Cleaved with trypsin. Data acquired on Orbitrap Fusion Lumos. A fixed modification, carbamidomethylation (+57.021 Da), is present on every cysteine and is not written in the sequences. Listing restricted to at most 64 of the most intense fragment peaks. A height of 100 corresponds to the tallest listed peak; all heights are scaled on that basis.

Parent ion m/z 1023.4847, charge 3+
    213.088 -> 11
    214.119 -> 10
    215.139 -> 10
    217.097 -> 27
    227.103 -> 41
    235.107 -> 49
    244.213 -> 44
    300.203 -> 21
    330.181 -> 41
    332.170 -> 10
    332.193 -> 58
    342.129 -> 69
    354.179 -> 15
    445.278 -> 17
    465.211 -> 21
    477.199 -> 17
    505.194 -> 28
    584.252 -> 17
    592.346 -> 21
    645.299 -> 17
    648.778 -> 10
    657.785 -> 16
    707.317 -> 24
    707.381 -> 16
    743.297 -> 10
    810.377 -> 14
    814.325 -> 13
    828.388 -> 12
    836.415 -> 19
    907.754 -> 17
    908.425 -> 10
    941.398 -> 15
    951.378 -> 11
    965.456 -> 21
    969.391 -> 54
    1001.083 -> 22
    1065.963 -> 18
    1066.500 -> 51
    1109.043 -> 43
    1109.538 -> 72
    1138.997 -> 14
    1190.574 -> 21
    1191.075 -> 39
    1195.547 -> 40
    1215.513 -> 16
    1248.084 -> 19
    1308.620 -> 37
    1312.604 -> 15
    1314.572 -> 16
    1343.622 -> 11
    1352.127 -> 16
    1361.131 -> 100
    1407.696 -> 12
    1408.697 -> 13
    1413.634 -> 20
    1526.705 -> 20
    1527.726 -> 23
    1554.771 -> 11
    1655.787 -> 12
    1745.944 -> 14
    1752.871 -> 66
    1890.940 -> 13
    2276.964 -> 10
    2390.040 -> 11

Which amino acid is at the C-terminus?
Lysine [K].

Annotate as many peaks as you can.
* 217.097 = b2-18
* 227.103 = int PE
* 235.107 = b2
* 330.181 = b3-18
* 332.193 = y3
* 342.129 = int PED
* 445.278 = y4
* 465.211 = int PETH
* 505.194 = int PEDY
* 592.346 = y5
* 707.317 = b12^2
* 836.415 = y7
* 907.754 = y23^3
* 965.456 = y8
* 1066.500 = y9
* 1109.043 = y19^2
* 1109.538 = y19^2 13C
* 1190.574 = y20^2
* 1191.075 = y20^2 13C
* 1195.547 = y10
* 1248.084 = y21^2
* 1308.620 = y11
* 1312.604 = b22^2
* 1352.127 = y23-18^2
* 1361.131 = y23^2
* 1407.696 = y12
* 1408.697 = y12 13C
* 1413.634 = b12
* 1554.771 = y13
* 1752.871 = y15

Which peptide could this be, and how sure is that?
FSIPEDYPETHPTFVLETEEDFIGQK
ID confidence: very strong, 99%